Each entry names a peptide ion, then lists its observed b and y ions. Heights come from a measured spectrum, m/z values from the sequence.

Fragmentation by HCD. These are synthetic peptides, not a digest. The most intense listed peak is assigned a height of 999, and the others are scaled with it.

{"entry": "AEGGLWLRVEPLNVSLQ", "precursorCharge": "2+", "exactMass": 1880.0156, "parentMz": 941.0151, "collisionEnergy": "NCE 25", "mz_values": [147.0764, 201.0870, 258.1085, 260.1605, 315.1299, 347.1925, 428.2140, 446.2609, 560.3038, 604.8248, 614.2933, 661.3668, 718.3882, 727.3774, 767.9225, 770.4407, 811.4385, 867.9805, 883.4785, 899.4833, 982.5469, 998.5517, 1111.5895, 1154.6528, 1208.6422, 1267.7368, 1321.7263, 1435.7692, 1453.8162, 1534.8376, 1621.8696, 1734.9537], "intensity_values": [644, 31, 10, 441, 14, 358, 81, 147, 94, 13, 75, 37, 381, 50, 719, 601, 456, 212, 119, 69, 174, 27, 999, 85, 12, 73, 192, 165, 61, 300, 112, 48], "ann": ["y1", "b2", "b3", "y2", "b4", "y3", "b5", "y4", "y5", "b11^2", "b6", "b12^2", "b13^2", "b7", "b14^2", "y7", "b15^2", "b16^2", "b8", "y8", "b9", "y9", "b10", "y10", "b11", "y11", "b12", "b13", "y12", "b14", "b15", "b16"]}

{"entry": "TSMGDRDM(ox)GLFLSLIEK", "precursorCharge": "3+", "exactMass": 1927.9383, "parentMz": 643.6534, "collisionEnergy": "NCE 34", "mz_values": [147.1128, 189.0870, 276.1554, 389.2395, 502.3235, 589.3555, 702.4396, 719.3922, 805.4163, 849.5081, 870.9366, 914.4526, 967.3608, 1080.4448], "intensity_values": [999, 980, 755, 561, 260, 842, 464, 202, 819, 811, 911, 338, 264, 134], "ann": ["y1", "b2", "y2", "y3", "y4", "y5", "y6", "y12^2", "y14^2", "y7", "y15^2", "y16^2", "b9", "b10"]}

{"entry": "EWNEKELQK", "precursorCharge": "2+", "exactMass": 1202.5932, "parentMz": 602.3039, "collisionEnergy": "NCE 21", "mz_values": [147.1128, 275.1714, 316.1292, 388.2554, 444.7429, 517.2980, 529.2511, 537.7825, 559.2147, 645.3930, 687.3097, 774.4356, 816.3522, 888.4785, 929.4363, 1057.4949], "intensity_values": [607, 175, 361, 360, 407, 321, 72, 999, 86, 521, 59, 271, 213, 967, 176, 467], "ann": ["y1", "y2", "b2", "y3", "y7^2", "y4", "b8^2", "y8^2", "b4", "y5", "b5", "y6", "b6", "y7", "b7", "b8"]}

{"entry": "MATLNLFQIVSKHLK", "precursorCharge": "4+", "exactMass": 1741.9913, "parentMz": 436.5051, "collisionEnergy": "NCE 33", "mz_values": [147.1128, 203.0849, 260.1969, 304.1326, 306.6950, 356.2292, 397.2558, 412.7713, 417.2166, 476.8005, 525.3508, 531.2595, 550.3348, 606.8768, 612.3828, 644.3436, 663.8983, 711.4512, 824.5353, 952.5938, 1099.6622], "intensity_values": [374, 367, 241, 500, 64, 211, 558, 270, 135, 308, 99, 199, 701, 109, 971, 117, 82, 999, 841, 98, 82], "ann": ["y1", "b2", "y2", "b3", "y5^2", "y6^2", "y3", "y7^2", "b4", "y8^2", "y4", "b5", "y9^2", "y10^2", "y5", "b6", "y11^2", "y6", "y7", "y8", "y9"]}

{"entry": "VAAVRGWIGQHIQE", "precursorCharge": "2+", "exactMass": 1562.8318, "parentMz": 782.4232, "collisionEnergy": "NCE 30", "mz_values": [171.1128, 242.1499, 276.1190, 341.2183, 389.2031, 427.2558, 497.3195, 519.7958, 526.2620, 554.3409, 588.3253, 644.8673, 697.3704, 708.8966, 711.3420, 740.4202, 824.4261, 853.5043, 910.5258, 1038.5844, 1067.5269, 1175.6432, 1223.6279, 1288.7273, 1393.7335], "intensity_values": [70, 185, 132, 12, 61, 16, 67, 37, 143, 22, 999, 252, 16, 224, 87, 96, 36, 190, 127, 871, 19, 183, 23, 82, 12], "ann": ["b2", "b3", "y2", "b4", "y3", "b8^2", "b5", "b10^2", "y4", "b6", "b11^2", "b12^2", "y12^2", "b13^2", "y6", "b7", "y7", "b8", "b9", "b10", "y9", "b11", "y10", "b12", "y12"]}

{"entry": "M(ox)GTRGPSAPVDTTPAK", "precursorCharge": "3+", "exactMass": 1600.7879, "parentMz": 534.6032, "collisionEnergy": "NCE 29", "mz_values": [147.1128, 205.0641, 218.1499, 231.6101, 260.1208, 308.6472, 315.2027, 352.1632, 387.6818, 414.7267, 416.2504, 436.2082, 450.2453, 462.2129, 485.7424, 517.2980, 519.2344, 542.2877, 543.2559, 593.7797, 616.2872, 632.3250, 648.8489, 699.3728, 703.3192, 727.8835, 731.3934, 774.3563, 828.4462, 899.4833, 970.4775, 986.5153, 1085.5044, 1140.5895], "intensity_values": [39, 16, 10, 3, 6, 11, 177, 68, 95, 999, 32, 94, 42, 8, 16, 109, 25, 3, 12, 7, 6, 426, 11, 29, 82, 87, 224, 646, 386, 22, 5, 14, 3, 5], "ann": ["y1", "b2", "y2", "b4^2", "b5^2", "b6^2", "y3", "b7^2", "b8^2", "y8^2", "y4", "b9^2", "y9^2", "b4", "b10^2", "y5", "b5", "y11^2", "b11^2", "b12^2", "b6", "y6", "y13^2", "y14^2", "b7", "y15^2", "y7", "b8", "y8", "y9", "b10", "y10", "b11", "y12"]}

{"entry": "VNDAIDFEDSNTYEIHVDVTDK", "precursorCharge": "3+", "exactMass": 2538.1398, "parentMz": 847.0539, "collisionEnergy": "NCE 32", "mz_values": [147.1128, 214.1186, 262.1397, 329.1456, 363.1874, 400.1827, 407.2087, 462.2558, 513.2667, 577.2828, 660.3275, 676.3512, 717.3490, 760.8650, 813.4101, 818.3785, 882.8998, 926.4942, 956.4340, 1013.9474, 1055.5367, 1070.4895, 1218.6001, 1319.6478, 1433.6907, 1520.7228, 1635.7496], "intensity_values": [244, 451, 274, 999, 413, 424, 76, 256, 72, 503, 62, 343, 73, 121, 674, 106, 54, 316, 88, 91, 362, 92, 318, 230, 115, 130, 104], "ann": ["y1", "b2", "y2", "b3", "y3", "b4", "y7^2", "y4", "b5", "y5", "y11^2", "y6", "y12^2", "y13^2", "y7", "y14^2", "y15^2", "y8", "y16^2", "y17^2", "y9", "y18^2", "y10", "y11", "y12", "y13", "y14"]}

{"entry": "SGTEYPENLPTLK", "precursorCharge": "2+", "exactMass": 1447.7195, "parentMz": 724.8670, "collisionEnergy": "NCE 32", "mz_values": [145.0608, 147.1128, 246.1084, 260.1969, 361.2445, 375.1510, 456.2635, 458.2973, 537.7951, 538.2144, 571.3813, 685.4243, 814.4669, 911.5197, 991.4367, 1074.5830, 1203.6256], "intensity_values": [23, 24, 116, 36, 16, 111, 122, 415, 33, 29, 49, 61, 61, 999, 9, 240, 38], "ann": ["b2", "y1", "b3", "y2", "y3", "b4", "y8^2", "y4", "y9^2", "b5", "y5", "y6", "y7", "y8", "b9", "y9", "y10"]}

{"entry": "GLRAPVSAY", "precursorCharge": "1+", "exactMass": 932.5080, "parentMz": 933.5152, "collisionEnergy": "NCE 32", "mz_values": [182.0812, 327.2139, 340.1503, 398.2510, 536.2715, 607.3086, 752.4413], "intensity_values": [148, 999, 226, 588, 725, 219, 240], "ann": ["y1", "b3", "y3", "b4", "y5", "y6", "b8"]}

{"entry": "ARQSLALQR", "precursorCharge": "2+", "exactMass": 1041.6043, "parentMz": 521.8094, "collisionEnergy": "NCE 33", "mz_values": [175.1190, 222.1217, 228.1455, 278.6637, 303.1775, 314.1823, 356.2041, 370.7243, 408.2403, 416.2616, 434.7536, 443.2361, 486.2909, 487.2987, 556.3202, 600.3828, 627.3573, 687.4148, 740.4413, 815.4734, 868.4999], "intensity_values": [999, 12, 338, 19, 153, 72, 89, 33, 10, 155, 18, 64, 110, 387, 226, 241, 689, 569, 559, 754, 442], "ann": ["y1", "b4^2", "b2", "b5^2", "y2", "b6^2", "b3", "b7^2", "y7^2", "y3", "b8^2", "b4", "y8^2", "y4", "b5", "y5", "b6", "y6", "b7", "y7", "b8"]}

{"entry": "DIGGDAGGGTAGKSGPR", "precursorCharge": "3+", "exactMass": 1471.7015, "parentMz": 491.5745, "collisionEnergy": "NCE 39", "mz_values": [175.1190, 229.1183, 272.1717, 272.6637, 286.1397, 301.1745, 329.1932, 336.6930, 343.1612, 387.2169, 415.7276, 416.2252, 444.2383, 472.7491, 508.2676, 544.3202, 565.7811, 594.2918, 601.3416, 622.8026, 672.3787, 773.4265, 830.4479, 887.4694, 944.4908, 1015.5280, 1130.5549], "intensity_values": [86, 208, 71, 11, 33, 35, 172, 93, 16, 94, 145, 503, 227, 506, 301, 133, 76, 48, 731, 197, 607, 257, 337, 572, 999, 109, 16], "ann": ["y1", "b2", "y2", "y5^2", "b3", "y6^2", "y3", "y7^2", "b4", "y8^2", "y9^2", "y4", "y10^2", "y11^2", "y12^2", "y5", "y13^2", "y14^2", "y6", "y15^2", "y7", "y8", "y9", "y10", "y11", "y12", "y13"]}

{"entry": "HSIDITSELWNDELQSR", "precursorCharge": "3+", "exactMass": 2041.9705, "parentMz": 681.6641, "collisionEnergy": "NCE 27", "mz_values": [175.1190, 225.0982, 227.1082, 262.1510, 334.1741, 338.1823, 374.1852, 390.2096, 431.2067, 442.2114, 453.2092, 498.7535, 503.2936, 524.2463, 566.2933, 580.7884, 591.7931, 632.3362, 667.3409, 706.3281, 747.3632, 754.3730, 770.8494, 861.4061, 883.4156, 996.4996, 1047.4854, 1160.5695, 1182.5790, 1376.6440, 1540.6914], "intensity_values": [79, 47, 8, 237, 47, 27, 10, 246, 37, 57, 79, 51, 270, 113, 218, 41, 110, 292, 216, 29, 511, 108, 17, 999, 838, 774, 668, 77, 67, 12, 16], "ann": ["y1", "b2", "b4^2", "y2", "b6^2", "b3", "y6^2", "y3", "y7^2", "b8^2", "b4", "b9^2", "y4", "y8^2", "b5", "y9^2", "b10^2", "y5", "b6", "b12^2", "y6", "b7", "b13^2", "y7", "b8", "b9", "y8", "y9", "b10", "y11", "b13"]}